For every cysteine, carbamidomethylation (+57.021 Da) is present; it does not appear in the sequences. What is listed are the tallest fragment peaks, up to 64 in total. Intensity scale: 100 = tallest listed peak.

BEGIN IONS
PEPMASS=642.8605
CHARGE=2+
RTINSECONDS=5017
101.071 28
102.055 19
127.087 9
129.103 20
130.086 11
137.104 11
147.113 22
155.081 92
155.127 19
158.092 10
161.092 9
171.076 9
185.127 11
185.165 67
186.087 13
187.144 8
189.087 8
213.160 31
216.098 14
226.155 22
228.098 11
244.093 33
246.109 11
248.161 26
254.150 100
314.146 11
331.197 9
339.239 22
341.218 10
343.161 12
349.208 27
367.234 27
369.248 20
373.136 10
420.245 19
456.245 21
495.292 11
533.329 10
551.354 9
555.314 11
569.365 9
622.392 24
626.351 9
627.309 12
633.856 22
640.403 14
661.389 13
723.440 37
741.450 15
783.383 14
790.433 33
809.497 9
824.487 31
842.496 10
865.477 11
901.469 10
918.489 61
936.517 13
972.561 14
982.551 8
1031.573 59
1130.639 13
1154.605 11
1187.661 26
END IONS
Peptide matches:
1) PGVLQEQLATTK: 0.99
Monoisotopic mass: 1283.7085 Da
Share of listed intensity explained: 65%
Bonds covered: 11 of 11
Protein's organism: Homo sapiens
Measured neutral mass: 1283.706 Da
Stretches of unproven order: none
Labelled peaks: 147.113: y1, 248.161: y2, 349.208: y3, 420.245: y4, 533.329: y5, 661.389: y6, 331.197: y6^2, 790.433: y7, 918.489: y8, 1031.573: y9, 1130.639: y10, 1187.661: y11, 155.081: b2, 254.150: b3, 367.234: b4, 495.292: b5, 865.477: b8, 936.517: b9, 129.103: y1-H2O, 130.086: y1-NH3, 901.469: y8-NH3, 127.087: a2, 226.155: a3, 339.239: a4, 633.856: p-H2O^2, 185.127: internal LA, 185.165: internal VL-CO, 213.160: internal VL, 341.218: internal VLQ, 101.071: Imm-Q, 102.055: Imm-E

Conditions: The sample was obtained from Homo sapiens. The sample: material: cells; strain: 143B.TK- and its rho0 derivative (mixed); method: SILAC labelling, Q Exactive; silac mix: rho0 cells versus parental 143B.TK- cells. Note that fragmentation was by HCD.